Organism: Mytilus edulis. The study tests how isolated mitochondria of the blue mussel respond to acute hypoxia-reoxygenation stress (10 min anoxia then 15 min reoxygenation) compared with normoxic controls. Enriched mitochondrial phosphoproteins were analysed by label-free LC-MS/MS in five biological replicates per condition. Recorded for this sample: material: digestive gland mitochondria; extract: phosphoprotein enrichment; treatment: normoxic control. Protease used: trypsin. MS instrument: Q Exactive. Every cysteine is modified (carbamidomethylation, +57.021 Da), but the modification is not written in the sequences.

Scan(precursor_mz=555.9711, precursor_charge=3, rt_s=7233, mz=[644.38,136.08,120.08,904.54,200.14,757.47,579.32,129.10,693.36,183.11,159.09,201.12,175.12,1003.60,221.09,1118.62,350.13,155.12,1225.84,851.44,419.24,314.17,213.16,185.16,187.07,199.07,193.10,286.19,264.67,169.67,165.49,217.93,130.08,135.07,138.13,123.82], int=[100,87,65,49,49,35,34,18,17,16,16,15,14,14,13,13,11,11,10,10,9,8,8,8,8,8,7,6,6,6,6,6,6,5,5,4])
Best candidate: YGEVVDVFIPKPFR - 0.99
Intensity explained: 62% | Bonds covered: 9 of 13 | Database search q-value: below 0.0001 | Measured neutral mass: 1664.891 Da
Annotated peaks: 120.08 imm(F) | 136.08 imm(Y) | 175.12 y1 | 187.07 int(GE) | 193.10 a2 | 221.09 b2 | 314.17 int(VVD) | 350.13 b3 | 419.24 y3 | 644.38 y5 | 757.47 y6 | 904.54 y7 | 1003.60 y8 | 1118.62 y9